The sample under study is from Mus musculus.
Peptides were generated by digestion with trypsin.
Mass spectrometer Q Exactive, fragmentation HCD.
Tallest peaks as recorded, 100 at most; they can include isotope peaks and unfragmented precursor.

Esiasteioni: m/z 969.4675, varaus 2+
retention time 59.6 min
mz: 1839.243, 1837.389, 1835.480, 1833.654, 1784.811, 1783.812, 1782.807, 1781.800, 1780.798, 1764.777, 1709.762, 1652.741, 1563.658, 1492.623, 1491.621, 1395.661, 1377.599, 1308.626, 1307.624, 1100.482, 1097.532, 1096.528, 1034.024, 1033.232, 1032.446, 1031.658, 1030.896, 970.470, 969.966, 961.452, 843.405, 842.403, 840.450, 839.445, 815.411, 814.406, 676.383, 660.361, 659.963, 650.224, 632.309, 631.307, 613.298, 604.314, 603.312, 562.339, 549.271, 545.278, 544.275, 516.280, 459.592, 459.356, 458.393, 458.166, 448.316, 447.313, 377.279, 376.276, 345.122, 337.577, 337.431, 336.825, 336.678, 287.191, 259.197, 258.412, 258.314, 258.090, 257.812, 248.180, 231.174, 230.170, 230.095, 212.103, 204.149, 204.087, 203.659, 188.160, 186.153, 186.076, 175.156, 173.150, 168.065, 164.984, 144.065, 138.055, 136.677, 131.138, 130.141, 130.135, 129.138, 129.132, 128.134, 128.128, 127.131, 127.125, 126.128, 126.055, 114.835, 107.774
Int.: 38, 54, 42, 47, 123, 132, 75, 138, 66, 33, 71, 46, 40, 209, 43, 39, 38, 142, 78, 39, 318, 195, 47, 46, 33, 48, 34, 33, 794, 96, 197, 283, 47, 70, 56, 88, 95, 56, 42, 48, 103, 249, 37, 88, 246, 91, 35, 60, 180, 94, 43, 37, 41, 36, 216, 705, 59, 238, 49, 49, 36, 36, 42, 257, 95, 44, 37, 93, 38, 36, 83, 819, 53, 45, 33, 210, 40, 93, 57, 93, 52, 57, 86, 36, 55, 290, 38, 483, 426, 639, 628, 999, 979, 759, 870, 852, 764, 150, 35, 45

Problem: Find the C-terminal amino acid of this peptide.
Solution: The residue is lysine (K).

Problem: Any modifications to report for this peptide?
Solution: Yes. Mods: a TMT 6/10/11-plex tag on the N-terminus, carbamidomethylation on C3, carbamidomethylation on C8 and a TMT 6/10/11-plex tag on K13.

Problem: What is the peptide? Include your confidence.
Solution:
1. [TMT6plex]-GPC[Carbamidomethyl]SPNPC[Carbamidomethyl]YNDAK[TMT6plex] (very high, 99%)

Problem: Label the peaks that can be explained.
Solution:
| m/z | ion |
|---|---|
| 129.132 | reporter ion |
| 128.134 | reporter ion |
| 127.131 | reporter ion |
| 127.125 | reporter ion |
| 230.170 | tag ion |
| 126.128 | reporter ion |
| 128.128 | reporter ion |
| 447.313 | y2 |
| 130.135 | reporter ion |
| 129.138 | reporter ion |
| 131.138 | reporter ion |
| 130.141 | reporter ion |
| 842.403 | b6 |
| 287.191 | b1 |
| 631.307 | b4 |
| 603.312 | a4 |
| 376.276 | y1 |
| 448.316 | y2+i |
| 843.405 | b6+i |
| 1096.528 | y7 |
| 544.275 | b3 |
| 632.309 | b4+i |
| 676.383 | y4 |
| 259.197 | a1 |
| 516.280 | a3 |
| 562.339 | y3 |
| 814.406 | a6 |
| 604.314 | a4+i |
| 231.174 | tag ion+i |
| 1307.624 | y9 |
| 839.445 | y5 |
| 545.278 | b3+i |
| 377.279 | y1+i |
| 815.411 | a6+i |
| 345.122 | internal PC[Carbamidomethyl]S |
| 650.224 | internal PC[Carbamidomethyl]YND |
| 840.450 | y5+i |
| 1491.621 | b11 |
| 613.298 | b4-H2O |

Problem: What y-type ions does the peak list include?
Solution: y1, y2, y3, y4, y5, y7 and y9.

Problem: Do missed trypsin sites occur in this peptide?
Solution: No site was missed.

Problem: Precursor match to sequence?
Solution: We calculate m/z 969.4661, so the error is +1.4 ppm.